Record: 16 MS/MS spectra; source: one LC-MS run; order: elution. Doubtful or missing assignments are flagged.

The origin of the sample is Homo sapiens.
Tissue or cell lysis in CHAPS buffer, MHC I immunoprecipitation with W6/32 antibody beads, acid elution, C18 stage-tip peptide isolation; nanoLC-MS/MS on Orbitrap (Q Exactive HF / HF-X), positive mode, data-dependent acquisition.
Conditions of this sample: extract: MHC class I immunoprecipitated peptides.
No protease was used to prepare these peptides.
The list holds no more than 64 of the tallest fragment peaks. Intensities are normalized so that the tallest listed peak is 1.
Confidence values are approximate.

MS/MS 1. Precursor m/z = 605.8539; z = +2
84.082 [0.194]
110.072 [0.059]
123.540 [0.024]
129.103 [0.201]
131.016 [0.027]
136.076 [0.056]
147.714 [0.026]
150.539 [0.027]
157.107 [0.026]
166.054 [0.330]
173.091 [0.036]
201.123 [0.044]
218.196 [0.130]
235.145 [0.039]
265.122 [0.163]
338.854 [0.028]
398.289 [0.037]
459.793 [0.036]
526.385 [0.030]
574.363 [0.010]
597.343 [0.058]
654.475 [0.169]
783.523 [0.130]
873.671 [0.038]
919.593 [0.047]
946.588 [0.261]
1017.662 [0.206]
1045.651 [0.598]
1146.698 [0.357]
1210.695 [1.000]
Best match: RLKKKEYVM[Oxidation] (0.99)
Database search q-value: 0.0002 | Order not fixed by the main ion series: R1-K3
Matched peaks:
84.082	K-NH3 immonium
136.076	Y immonium
166.054	y_1
201.123	y_2-CH4SO
265.122	y_2
398.289	b_3
526.385	b_4
597.343	precursor-NH3²⁺
654.475	b_5
783.523	b_6
946.588	b_7
1017.662	a_8
1045.651	b_8
1210.695	precursor

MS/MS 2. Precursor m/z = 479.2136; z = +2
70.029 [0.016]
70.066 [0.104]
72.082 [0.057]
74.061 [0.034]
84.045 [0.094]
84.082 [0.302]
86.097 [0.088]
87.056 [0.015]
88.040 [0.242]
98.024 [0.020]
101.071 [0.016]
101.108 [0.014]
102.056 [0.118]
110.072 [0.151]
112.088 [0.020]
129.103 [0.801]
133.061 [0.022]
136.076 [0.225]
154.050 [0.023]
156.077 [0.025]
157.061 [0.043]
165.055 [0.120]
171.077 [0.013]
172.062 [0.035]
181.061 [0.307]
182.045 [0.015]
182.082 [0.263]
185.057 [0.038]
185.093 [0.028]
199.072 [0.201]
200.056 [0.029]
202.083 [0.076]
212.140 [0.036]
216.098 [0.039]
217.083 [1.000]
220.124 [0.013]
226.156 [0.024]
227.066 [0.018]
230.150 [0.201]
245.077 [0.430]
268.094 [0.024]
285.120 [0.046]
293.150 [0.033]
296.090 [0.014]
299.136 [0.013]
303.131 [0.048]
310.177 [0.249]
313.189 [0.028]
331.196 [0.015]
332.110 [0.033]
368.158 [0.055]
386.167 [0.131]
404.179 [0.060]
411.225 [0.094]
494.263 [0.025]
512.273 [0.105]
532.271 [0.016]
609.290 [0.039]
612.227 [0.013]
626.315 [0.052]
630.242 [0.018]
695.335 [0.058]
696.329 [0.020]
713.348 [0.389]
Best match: DESNTTKY (0.99)
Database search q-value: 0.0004 | Order not fixed by the main ion series: D1-E2
Matched peaks:
74.061	T immonium
84.045	E-H2O immonium
84.082	K-NH3 immonium
87.056	N immonium
88.040	a_1
101.108	K immonium
102.056	E immonium
136.076	Y immonium
182.082	y_1
202.083	int. SN
212.140	int. TK-H2O
216.098	int. NT
217.083	a_2
227.066	b_2-H2O
230.150	int. TK
245.077	b_2
285.120	int. SNT-H2O
293.150	y_2-NH3
303.131	int. SNT
310.177	y_2
313.189	int. TTK-H2O
331.196	int. TTK
332.110	b_3
404.179	int. SNTT
411.225	y_3
494.263	y_4-H2O
512.273	y_4
609.290	y_5-NH3
626.315	y_5
630.242	b_6-H2O
695.335	y_6-H2O
713.348	y_6

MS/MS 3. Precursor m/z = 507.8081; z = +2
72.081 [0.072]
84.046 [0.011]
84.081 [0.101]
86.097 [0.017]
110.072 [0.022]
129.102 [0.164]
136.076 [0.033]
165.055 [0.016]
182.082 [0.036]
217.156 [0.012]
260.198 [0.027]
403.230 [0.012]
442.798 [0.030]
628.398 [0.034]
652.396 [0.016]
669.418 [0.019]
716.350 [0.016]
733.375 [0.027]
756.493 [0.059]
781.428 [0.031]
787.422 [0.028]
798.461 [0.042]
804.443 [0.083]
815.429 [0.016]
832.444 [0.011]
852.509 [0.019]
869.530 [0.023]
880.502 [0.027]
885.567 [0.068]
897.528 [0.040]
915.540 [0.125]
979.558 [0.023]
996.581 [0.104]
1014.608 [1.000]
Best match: ERRVKEVV (0.90)
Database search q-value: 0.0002 | Order not fixed by the main ion series: R2-K5
Matched peaks:
72.081	V immonium
84.046	E-H2O immonium
84.081	K-NH3 immonium
217.156	y_2
652.396	b_5-NH3
669.418	b_5
781.428	b_6-NH3
798.461	b_6
869.530	a_7
880.502	b_7-NH3
885.567	y_7
897.528	b_7
1014.608	precursor

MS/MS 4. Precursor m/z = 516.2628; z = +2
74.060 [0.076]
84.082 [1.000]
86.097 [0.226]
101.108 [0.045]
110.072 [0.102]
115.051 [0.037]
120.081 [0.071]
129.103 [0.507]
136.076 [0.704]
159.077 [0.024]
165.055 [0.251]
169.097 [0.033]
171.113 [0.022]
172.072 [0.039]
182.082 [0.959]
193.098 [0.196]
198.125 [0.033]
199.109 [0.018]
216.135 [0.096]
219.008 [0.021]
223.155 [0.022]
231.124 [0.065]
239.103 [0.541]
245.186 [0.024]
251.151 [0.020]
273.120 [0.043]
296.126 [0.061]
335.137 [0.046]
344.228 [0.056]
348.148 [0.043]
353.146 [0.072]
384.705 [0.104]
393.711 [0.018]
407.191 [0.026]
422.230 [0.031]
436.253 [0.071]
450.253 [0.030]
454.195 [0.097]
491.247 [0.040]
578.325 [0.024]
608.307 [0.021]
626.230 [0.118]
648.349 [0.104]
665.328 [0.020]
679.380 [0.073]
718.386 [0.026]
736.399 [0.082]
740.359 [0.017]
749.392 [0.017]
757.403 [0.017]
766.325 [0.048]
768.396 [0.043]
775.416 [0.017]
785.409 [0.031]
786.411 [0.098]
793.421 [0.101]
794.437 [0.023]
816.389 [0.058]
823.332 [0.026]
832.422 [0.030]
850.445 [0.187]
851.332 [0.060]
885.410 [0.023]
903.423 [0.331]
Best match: KSKSFTGGGY (0.99)
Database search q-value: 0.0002 | Order not fixed by the main ion series: S4-F5
Matched peaks:
74.060	T immonium
84.082	K-NH3 immonium
101.108	a_1
115.051	int. GG
120.081	F immonium
136.076	Y immonium
159.077	int. TG
172.072	int. GGG
182.082	y_1
198.125	b_2-H2O
199.109	b_2-NH3
216.135	b_2
239.103	y_2
273.120	int. TGGG
296.126	y_3
335.137	y_4-H2O
344.228	b_3
353.146	y_4
454.195	y_5
578.325	b_5
679.380	b_6
718.386	b_7-H2O
736.399	b_7
775.416	b_8-H2O
793.421	b_8
816.389	y_8
832.422	b_9-H2O
850.445	b_9
885.410	y_9-H2O
903.423	y_9

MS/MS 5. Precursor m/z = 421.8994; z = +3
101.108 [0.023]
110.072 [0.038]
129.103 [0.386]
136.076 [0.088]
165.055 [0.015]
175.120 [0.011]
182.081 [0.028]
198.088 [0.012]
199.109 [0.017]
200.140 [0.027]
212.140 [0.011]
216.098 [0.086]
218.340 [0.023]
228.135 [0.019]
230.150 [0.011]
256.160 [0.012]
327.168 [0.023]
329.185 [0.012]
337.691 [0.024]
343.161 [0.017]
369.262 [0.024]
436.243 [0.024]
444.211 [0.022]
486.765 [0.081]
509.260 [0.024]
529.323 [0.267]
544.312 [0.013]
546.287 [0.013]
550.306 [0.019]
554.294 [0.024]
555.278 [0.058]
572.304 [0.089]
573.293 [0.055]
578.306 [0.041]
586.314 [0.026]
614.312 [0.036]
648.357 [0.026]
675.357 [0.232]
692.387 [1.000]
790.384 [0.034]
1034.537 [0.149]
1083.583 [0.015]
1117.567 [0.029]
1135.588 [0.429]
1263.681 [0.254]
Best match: KTNIDPTRRY (0.90)
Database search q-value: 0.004 | Order not fixed by the main ion series: N3-D5, P6-R9
Matched peaks:
101.108	a_1
136.076	Y immonium
182.081	y_1
198.088	int. TN-H2O
199.109	int. PT
200.140	int. NI-CO
212.140	b_2-H2O
216.098	int. TN
228.135	int. NI
230.150	b_2
327.168	b_3-NH3
329.185	int. TNI
337.691	y_5-H2O²⁺
343.161	int. NID
444.211	int. TNID
509.260	y_8-NH3²⁺
544.312	a_5
554.294	b_5-H2O
555.278	b_5-NH3
572.304	b_5
578.306	y_4-NH3
675.357	y_5-NH3
692.387	y_5
790.384	y_6-NH3
1034.537	y_8
1117.567	y_9-H2O
1135.588	y_9
1263.681	precursor

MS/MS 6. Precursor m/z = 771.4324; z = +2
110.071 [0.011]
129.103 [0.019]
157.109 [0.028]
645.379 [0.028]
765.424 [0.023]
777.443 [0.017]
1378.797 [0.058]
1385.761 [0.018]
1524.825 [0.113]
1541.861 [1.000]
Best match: RQLLHEKIRDAY (0.90)
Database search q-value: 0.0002 | Order not fixed by the main ion series: Q2-E6, K7-D10, A11-Y12
Matched peaks:
110.071	H immonium
645.379	b_10²⁺
765.424	y_6
777.443	b_6
1385.761	y_11
1541.861	precursor

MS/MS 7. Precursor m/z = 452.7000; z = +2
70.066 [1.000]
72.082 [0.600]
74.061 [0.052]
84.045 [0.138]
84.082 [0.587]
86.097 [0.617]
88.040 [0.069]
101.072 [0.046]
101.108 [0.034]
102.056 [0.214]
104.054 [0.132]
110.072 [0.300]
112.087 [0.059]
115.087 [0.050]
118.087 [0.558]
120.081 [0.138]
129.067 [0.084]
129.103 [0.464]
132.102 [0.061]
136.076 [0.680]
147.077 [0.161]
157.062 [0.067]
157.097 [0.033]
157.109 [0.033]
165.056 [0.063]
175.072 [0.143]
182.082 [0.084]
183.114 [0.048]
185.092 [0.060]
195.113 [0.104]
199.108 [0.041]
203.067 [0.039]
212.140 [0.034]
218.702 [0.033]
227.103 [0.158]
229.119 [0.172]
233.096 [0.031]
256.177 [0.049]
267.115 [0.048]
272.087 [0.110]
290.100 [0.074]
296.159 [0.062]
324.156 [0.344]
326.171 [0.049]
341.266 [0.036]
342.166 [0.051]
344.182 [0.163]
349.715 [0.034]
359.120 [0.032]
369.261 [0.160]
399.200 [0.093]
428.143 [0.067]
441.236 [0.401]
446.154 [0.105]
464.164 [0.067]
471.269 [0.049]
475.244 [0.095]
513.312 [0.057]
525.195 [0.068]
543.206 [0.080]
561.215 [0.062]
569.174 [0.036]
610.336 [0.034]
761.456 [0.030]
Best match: SSDSSPPEV (0.99)
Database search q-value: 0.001 | Order not fixed by the main ion series: P7-E8
Matched peaks:
70.066	P immonium
72.082	V immonium
84.045	E-H2O immonium
88.040	D immonium
102.056	E immonium
118.087	y_1
147.077	a_2
157.062	b_2-H2O
175.072	b_2
229.119	y_2-H2O
272.087	b_3-H2O
290.100	b_3
324.156	int. PPE
326.171	y_3-H2O
344.182	y_3
359.120	b_4-H2O
441.236	y_4
446.154	b_5-H2O
464.164	b_5
543.206	b_6-H2O
561.215	b_6

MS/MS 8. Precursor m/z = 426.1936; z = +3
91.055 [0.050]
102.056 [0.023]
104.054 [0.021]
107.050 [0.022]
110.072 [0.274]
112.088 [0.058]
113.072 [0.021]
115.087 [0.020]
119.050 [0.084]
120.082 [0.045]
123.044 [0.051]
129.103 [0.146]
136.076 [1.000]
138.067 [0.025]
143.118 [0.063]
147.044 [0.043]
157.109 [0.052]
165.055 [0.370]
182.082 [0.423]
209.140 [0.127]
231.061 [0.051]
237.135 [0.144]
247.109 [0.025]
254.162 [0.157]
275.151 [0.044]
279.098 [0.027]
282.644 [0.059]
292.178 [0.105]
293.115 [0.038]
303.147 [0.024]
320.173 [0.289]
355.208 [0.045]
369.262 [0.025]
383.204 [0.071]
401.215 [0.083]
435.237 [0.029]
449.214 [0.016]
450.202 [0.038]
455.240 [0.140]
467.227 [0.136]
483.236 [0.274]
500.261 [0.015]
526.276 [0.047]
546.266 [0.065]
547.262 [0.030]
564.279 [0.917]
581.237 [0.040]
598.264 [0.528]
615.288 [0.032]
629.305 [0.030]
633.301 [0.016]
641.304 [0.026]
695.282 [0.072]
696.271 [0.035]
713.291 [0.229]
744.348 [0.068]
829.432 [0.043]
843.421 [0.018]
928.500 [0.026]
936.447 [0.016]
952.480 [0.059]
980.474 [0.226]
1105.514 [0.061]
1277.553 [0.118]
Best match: RYYDDPREY (0.99)
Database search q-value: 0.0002 | Order not fixed by the main ion series: R1-Y2, R7-E8
Matched peaks:
102.056	E immonium
112.088	R-NH3 immonium
136.076	Y immonium
182.082	y_1
231.061	int. DD
254.162	int. PR
279.098	int. YD
282.644	y_4²⁺
292.178	a_2
293.115	y_2-H2O
303.147	b_2-NH3
320.173	b_2
383.204	int. PRE
449.214	y_3-H2O
450.202	y_3-NH3
455.240	a_3
467.227	y_3
483.236	b_3
546.266	y_4-H2O
564.279	y_4
581.237	b_4-NH3
598.264	b_4
695.282	b_5-H2O
696.271	b_5-NH3
713.291	b_5

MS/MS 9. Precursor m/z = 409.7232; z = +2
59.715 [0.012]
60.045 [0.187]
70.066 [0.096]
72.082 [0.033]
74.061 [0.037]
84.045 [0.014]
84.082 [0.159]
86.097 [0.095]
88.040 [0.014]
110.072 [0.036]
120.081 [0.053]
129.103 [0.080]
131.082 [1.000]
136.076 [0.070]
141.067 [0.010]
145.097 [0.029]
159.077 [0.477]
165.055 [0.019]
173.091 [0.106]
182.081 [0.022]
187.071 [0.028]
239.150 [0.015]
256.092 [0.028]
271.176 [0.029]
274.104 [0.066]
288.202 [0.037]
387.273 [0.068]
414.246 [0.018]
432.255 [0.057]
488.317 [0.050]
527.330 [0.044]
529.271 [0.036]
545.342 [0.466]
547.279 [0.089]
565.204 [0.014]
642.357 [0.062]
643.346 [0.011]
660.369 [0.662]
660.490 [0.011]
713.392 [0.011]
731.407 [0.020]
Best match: SADGTVRI (0.60) or SADGTVRL (0.40)
Matched peaks for the first candidate:
60.045	a_1
72.082	V immonium
74.061	T immonium
86.097	L/I immonium
88.040	D immonium
131.082	a_2
141.067	b_2-H2O
159.077	b_2
187.071	int. AD
256.092	b_3-H2O
271.176	y_2-NH3
274.104	b_3
288.202	y_2
387.273	y_3
414.246	int. GTVR
488.317	y_4
527.330	y_5-H2O
545.342	y_5
642.357	y_6-H2O
643.346	y_6-NH3
660.369	y_6
713.392	y_7-H2O
731.407	y_7

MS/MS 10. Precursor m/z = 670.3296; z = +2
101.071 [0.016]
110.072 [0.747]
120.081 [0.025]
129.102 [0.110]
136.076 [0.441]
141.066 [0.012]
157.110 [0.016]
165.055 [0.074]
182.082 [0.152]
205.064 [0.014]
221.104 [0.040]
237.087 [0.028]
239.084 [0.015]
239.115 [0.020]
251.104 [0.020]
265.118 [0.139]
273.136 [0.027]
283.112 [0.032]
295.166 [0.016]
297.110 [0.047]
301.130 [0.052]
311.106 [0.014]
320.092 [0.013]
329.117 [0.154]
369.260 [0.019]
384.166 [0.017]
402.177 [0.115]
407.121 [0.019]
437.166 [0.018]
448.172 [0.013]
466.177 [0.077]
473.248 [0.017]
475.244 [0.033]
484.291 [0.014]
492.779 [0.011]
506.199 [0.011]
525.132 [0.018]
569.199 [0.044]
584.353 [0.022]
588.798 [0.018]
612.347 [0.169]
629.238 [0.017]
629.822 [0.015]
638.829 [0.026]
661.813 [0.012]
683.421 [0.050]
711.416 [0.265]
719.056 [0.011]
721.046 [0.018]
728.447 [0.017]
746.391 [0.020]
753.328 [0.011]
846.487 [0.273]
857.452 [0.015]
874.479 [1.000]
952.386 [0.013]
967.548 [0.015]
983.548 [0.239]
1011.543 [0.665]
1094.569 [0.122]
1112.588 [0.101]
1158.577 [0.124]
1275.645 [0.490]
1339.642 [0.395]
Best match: RLVNEVYHM[Oxidation]Y (0.99)
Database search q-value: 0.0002 | Order not fixed by the main ion series: R1-V3, N4-E5
Matched peaks:
110.072	H immonium
136.076	Y immonium
182.082	y_1
265.118	y_2-CH4SO
273.136	int. YH-CO
301.130	int. YH
311.106	y_2-H2O
329.117	y_2
369.260	b_3
402.177	y_3-CH4SO
466.177	y_3
584.353	a_5
612.347	b_5
629.238	y_4
661.813	precursor-NH3²⁺
683.421	a_6
711.416	b_6
846.487	a_7
857.452	b_7-NH3
874.479	b_7
983.548	a_8
1011.543	b_8
1094.569	b_9-CH4SO
1158.577	b_9
1339.642	precursor

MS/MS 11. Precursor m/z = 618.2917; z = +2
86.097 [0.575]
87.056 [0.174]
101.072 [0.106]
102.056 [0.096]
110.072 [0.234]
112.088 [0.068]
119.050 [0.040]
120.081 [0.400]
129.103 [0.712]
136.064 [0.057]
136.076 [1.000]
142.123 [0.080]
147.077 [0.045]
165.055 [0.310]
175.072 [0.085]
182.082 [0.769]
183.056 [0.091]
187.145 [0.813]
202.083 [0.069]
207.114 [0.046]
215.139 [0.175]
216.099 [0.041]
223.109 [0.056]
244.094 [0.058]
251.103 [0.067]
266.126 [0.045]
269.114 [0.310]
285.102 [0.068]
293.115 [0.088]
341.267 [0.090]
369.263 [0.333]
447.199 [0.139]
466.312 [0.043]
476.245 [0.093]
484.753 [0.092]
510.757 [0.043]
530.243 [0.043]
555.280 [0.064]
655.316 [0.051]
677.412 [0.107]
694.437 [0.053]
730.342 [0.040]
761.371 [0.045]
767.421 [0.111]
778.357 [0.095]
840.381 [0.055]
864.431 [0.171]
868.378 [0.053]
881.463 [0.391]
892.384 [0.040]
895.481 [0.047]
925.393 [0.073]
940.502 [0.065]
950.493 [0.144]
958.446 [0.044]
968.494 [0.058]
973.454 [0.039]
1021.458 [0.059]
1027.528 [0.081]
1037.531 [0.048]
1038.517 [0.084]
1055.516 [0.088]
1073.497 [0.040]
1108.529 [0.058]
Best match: TLNEAIM[Oxidation]HQY (0.90)
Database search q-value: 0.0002 | Order not fixed by the main ion series: T1-L2, N3-E4, A5-M7, H8-Q9
Matched peaks:
86.097	L/I immonium
87.056	N immonium
101.072	Q immonium
102.056	E immonium
110.072	H immonium
136.076	Y immonium
182.082	y_1
187.145	a_2
215.139	b_2
216.099	int. NE-CO
244.094	int. NE
266.126	int. HQ
285.102	int. M[Oxidation]H
293.115	y_2-NH3
447.199	y_3
778.357	y_6

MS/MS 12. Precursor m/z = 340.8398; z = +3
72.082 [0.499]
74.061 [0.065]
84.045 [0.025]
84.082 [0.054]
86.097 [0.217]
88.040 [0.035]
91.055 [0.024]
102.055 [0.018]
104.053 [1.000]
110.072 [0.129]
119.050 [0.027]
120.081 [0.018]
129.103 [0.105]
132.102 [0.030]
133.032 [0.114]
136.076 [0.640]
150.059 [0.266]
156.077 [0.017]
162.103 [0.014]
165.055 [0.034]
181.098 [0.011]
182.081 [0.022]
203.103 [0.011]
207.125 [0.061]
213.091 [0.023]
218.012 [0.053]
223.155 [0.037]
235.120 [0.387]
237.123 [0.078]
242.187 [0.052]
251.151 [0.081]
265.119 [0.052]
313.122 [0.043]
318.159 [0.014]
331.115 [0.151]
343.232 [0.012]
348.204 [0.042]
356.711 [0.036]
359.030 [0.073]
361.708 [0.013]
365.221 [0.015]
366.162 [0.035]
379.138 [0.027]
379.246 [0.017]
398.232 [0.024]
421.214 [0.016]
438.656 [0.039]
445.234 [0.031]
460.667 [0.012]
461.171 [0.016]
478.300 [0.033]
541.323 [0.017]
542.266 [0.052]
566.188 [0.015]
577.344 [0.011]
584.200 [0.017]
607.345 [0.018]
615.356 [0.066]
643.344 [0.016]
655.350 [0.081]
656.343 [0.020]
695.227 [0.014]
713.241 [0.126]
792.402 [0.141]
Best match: MPHIKTYM (0.99)
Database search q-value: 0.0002 | Order not fixed by the main ion series: none
Matched peaks:
74.061	T immonium
84.082	K-NH3 immonium
86.097	L/I immonium
104.053	M immonium
110.072	H immonium
136.076	Y immonium
150.059	y_1
207.125	int. PH-CO
223.155	int. HI-CO
235.120	int. PH
237.123	int. TY-CO
242.187	int. IK
251.151	int. HI
265.119	int. TY
313.122	y_2
343.232	int. IKT
348.204	int. PHI
366.162	b_3
379.246	int. HIK
445.234	y_7²⁺
542.266	y_4
577.344	int. PHIKT
607.345	b_5
655.350	y_5
792.402	y_6

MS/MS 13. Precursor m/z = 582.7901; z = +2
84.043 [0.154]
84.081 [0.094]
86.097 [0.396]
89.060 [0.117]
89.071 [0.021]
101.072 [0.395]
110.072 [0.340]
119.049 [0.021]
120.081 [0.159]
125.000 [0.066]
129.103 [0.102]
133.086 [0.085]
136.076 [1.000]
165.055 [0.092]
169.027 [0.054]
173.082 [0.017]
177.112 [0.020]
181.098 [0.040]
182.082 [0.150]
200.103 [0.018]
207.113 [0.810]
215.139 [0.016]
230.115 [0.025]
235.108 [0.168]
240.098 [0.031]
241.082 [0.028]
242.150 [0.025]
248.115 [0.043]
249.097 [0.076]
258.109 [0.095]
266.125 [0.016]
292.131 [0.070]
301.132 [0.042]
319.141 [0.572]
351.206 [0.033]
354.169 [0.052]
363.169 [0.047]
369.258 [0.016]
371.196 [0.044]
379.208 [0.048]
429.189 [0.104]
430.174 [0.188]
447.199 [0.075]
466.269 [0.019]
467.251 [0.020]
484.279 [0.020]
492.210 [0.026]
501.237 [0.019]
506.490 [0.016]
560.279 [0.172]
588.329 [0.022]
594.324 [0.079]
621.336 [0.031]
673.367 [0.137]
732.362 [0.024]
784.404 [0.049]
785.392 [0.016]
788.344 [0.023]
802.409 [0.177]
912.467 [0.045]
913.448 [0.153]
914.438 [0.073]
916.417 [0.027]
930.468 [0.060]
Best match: AYQELLQHY (0.99)
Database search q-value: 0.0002 | Order not fixed by the main ion series: A1-Y2
Matched peaks:
84.043	E-H2O immonium
86.097	L/I immonium
101.072	Q immonium
110.072	H immonium
136.076	Y immonium
182.082	y_1
207.113	a_2
230.115	int. QE-CO
235.108	b_2
240.098	int. QE-H2O
242.150	int. LQ
258.109	int. QE
266.125	int. QH
292.131	int. YQ
301.132	y_2-H2O
319.141	y_2
363.169	b_3
371.196	int. QEL
379.208	int. LQH
429.189	y_3-H2O
430.174	y_3-NH3
447.199	y_3
484.279	int. QELL
492.210	b_4
560.279	y_4
673.367	y_5
784.404	y_6-H2O
785.392	y_6-NH3
802.409	y_6
912.467	y_7-H2O
913.448	y_7-NH3
930.468	y_7

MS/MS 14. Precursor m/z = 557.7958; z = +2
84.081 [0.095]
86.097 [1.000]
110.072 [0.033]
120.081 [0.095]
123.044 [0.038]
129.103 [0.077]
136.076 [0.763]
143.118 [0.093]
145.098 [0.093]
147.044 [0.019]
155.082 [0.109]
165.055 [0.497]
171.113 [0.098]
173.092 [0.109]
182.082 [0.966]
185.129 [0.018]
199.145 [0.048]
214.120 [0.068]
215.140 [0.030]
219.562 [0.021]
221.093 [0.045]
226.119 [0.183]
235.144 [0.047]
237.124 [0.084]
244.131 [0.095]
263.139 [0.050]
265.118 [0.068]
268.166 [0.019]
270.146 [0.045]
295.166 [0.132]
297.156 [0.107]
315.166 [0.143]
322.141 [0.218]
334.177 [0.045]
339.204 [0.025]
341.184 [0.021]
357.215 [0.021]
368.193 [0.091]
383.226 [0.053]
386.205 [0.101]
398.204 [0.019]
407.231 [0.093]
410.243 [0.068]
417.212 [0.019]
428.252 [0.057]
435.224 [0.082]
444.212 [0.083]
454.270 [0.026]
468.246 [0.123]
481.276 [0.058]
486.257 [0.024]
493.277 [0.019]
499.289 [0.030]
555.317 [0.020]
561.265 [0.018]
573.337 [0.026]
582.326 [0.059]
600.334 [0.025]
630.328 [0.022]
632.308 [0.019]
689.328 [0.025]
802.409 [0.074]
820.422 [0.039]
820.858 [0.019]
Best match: ATAAALTYGLY (0.99)
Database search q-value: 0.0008 | Order not fixed by the main ion series: A1-T2, Y8-G9
Matched peaks:
86.097	L/I immonium
136.076	Y immonium
143.118	int. GL-CO
145.098	a_2
155.082	b_2-H2O
171.113	int. GL
173.092	b_2
182.082	y_1
185.129	int. AL
214.120	int. AAA
215.140	int. LT
221.093	int. YG
226.119	b_3-H2O
237.124	int. TY-CO
244.131	b_3
265.118	int. TY
295.166	y_2
297.156	b_4-H2O
315.166	b_4
322.141	int. TYG
334.177	y_3-H2O
357.215	int. AALT
368.193	b_5-H2O
386.205	b_5
435.224	int. LTYG
481.276	b_6-H2O
499.289	b_6
582.326	b_7-H2O
600.334	b_7
802.409	b_9-H2O
820.422	b_9

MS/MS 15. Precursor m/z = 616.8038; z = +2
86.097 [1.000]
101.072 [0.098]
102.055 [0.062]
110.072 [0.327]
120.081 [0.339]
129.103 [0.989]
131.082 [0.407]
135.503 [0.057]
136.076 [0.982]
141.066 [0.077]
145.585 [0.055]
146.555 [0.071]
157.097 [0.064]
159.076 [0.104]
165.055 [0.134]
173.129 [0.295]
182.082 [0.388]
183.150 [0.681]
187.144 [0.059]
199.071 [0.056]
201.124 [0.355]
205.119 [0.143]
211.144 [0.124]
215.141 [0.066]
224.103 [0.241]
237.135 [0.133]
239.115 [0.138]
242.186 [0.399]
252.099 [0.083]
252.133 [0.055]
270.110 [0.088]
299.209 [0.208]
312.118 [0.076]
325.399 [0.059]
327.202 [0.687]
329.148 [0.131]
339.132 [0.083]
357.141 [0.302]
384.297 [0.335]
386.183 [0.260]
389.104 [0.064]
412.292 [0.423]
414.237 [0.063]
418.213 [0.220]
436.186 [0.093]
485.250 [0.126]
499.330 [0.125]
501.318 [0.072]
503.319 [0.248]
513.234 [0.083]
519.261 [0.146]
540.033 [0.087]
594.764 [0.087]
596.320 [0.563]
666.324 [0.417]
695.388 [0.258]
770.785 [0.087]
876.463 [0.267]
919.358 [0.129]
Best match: [Gln->pyro-Glu]-QSASPIFTHVY (0.99)
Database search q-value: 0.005 | Order not fixed by the main ion series: Q1-S2, P5-I6, H9-V10
Matched peaks:
86.097	L/I immonium
101.072	Q immonium
110.072	H immonium
120.081	F immonium
136.076	Y immonium
182.082	y_1
199.071	b_2
252.099	b_3-H2O
270.110	b_3
329.148	a_4
339.132	b_4-H2O
357.141	b_4
386.183	int. FTH
418.213	y_3
436.186	b_5-H2O
485.250	int. FTHV
519.261	y_4
596.320	int. PIFTH
666.324	y_5
695.388	int. PIFTHV
876.463	y_7

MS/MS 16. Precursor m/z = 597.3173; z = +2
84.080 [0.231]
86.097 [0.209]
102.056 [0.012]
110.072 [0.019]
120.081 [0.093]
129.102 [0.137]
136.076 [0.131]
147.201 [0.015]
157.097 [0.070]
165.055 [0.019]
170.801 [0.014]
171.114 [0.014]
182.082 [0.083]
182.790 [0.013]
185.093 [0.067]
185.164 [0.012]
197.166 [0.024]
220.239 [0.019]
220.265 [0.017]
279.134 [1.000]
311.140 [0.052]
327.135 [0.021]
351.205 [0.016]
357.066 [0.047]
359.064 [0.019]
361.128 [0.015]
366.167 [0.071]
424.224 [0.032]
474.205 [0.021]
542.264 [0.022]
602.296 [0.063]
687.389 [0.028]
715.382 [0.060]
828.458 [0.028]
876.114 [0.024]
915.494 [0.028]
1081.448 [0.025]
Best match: KYYFILSPY (0.99)
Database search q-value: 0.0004 | Order not fixed by the main ion series: K1-F4
Matched peaks:
84.080	K-NH3 immonium
86.097	L/I immonium
120.081	F immonium
136.076	Y immonium
157.097	int. SP-CO
182.082	y_1
185.093	int. SP
279.134	y_2
311.140	int. YF
327.135	int. YY
366.167	y_3
424.224	int. YFI
474.205	int. YYF
602.296	b_4
687.389	a_5
715.382	b_5
828.458	b_6
915.494	b_7